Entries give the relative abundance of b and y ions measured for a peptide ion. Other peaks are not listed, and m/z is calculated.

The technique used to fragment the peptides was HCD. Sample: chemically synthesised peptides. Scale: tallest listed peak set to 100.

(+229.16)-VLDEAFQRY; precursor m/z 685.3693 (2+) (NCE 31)
182.0812:6 <y1>
329.2386:51 <b1>
338.1823:6 <y2>
442.3227:19 <b2>
466.2408:5 <y3>
557.3496:100 <b3>
594.8323:41 <b8^2>
613.3093:5 <y4>
684.3464:39 <y5>
757.4293:62 <b5>
813.3890:78 <y6>
904.4977:30 <b6>
928.4159:15 <y7>
1032.5563:12 <b7>
1041.5000:37 <y8>

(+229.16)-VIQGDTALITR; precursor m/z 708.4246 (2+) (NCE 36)
175.1190:47 <y1>
276.1666:9 <y2>
329.2386:74 <b1>
389.2507:7 <y3>
442.3227:32 <b2>
502.3347:3 <y4>
570.3813:23 <b3>
573.3719:8 <y5>
627.4027:7 <b4>
674.4196:100 <y6>
742.4297:55 <b5>
789.4465:8 <y7>
843.4774:22 <b6>
846.4680:34 <y8>
914.5145:71 <b7>
974.5266:46 <y9>
1027.5985:55 <b8>
1087.6106:96 <y10>
1140.6826:11 <b9>
1241.7302:20 <b10>

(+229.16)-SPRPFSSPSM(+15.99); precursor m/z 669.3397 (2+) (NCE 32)
166.0532:41 <y1>
253.0853:27 <y2>
317.2022:75 <b1>
350.1380:88 <y3>
407.7423:11 <b5^2>
437.1701:17 <y4>
451.2583:16 <b6^2>
494.7743:58 <b7^2>
543.3007:18 <b8^2>
570.3561:30 <b3>
586.8167:100 <b9^2>
768.3232:14 <y7>
814.4773:7 <b5>
901.5093:11 <b6>
988.5413:59 <b7>
1021.4772:40 <y9>
1085.5941:6 <b8>
1172.6261:18 <b9>

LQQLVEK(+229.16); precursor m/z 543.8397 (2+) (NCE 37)
242.1499:57 <b2>
359.2390:2 <y4^2>
370.2085:31 <b3>
376.2757:76 <y1>
483.2926:4 <b4>
505.3183:100 <y2>
604.3867:93 <y3>
717.4708:51 <y4>
845.5294:42 <y5>

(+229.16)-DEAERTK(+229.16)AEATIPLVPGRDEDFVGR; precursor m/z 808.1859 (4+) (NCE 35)
175.1190:49 <y1>
232.1404:10 <y2>
331.2088:6 <y3>
345.1971:30 <b1>
415.7139:6 <b5^2>
474.2397:12 <b2>
478.2773:100 <y4>
554.3018:22 <b11^3>
574.2782:28 <y10^2>
591.9964:39 <b12^3>
593.3042:15 <y5>
623.8124:6 <y11^2>
624.3474:30 <b13^3>
644.8667:6 <b7^2>
662.0421:34 <b14^3>
674.3195:9 <b4>
680.3853:6 <b8^2>
695.0648:12 <b15^3>
722.3468:28 <y6>
728.8808:22 <y13^2>
744.9066:18 <b9^2>
780.4251:13 <b10^2>
785.4229:4 <y14^2>
798.4566:7 <b18^3>
800.7744:3 <y20^3>
830.9490:52 <b11^2>
836.7990:12 <b19^3>
837.3737:7 <y7>
852.8080:10 <y21^3>
871.4652:13 <y16^2>
879.8131:4 <b20^3>
887.4910:42 <b12^2>
918.1555:58 <b21^3>
919.5013:6 <y23^3>
936.0174:12 <b13^2>
962.5154:15 <y24^3>
967.1782:6 <b22^3>
992.5594:15 <b14^2>
1000.2010:4 <b23^3>
1019.2082:28 <b24^3>
1042.0936:7 <b15^2>
1147.5491:6 <y10>

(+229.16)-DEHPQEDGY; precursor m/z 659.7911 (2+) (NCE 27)
182.0812:2 <y1>
239.1026:2 <y2>
345.1971:7 <b1>
354.6794:3 <b4^2>
418.7086:25 <b5^2>
474.2397:11 <b2>
483.1722:3 <y4>
483.2299:42 <b6^2>
540.7434:74 <b7^2>
569.2542:38 <b8^2>
611.2986:100 <b3>
708.2835:63 <y6>
836.4100:10 <b5>
974.3850:4 <y8>

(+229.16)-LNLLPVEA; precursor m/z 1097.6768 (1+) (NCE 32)
343.2543:12 <b1>
415.2187:7 <y4>
457.2972:35 <b2>
528.3028:2 <y5>
570.3813:90 <b3>
683.4653:100 <b4>
780.5181:3 <b5>
879.5865:5 <b6>
1008.6291:4 <b7>

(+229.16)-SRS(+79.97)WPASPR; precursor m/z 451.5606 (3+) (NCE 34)
175.1190:19 <y1>
237.1553:49 <b2^2>
264.1505:20 <y5^2>
272.1717:37 <y2>
317.2022:4 <b1>
320.6545:41 <b3^2>
359.2037:14 <y3>
430.2408:24 <y4>
473.3033:7 <b2>
497.7391:4 <b6^2>
527.2936:100 <y5>
713.3729:26 <y6>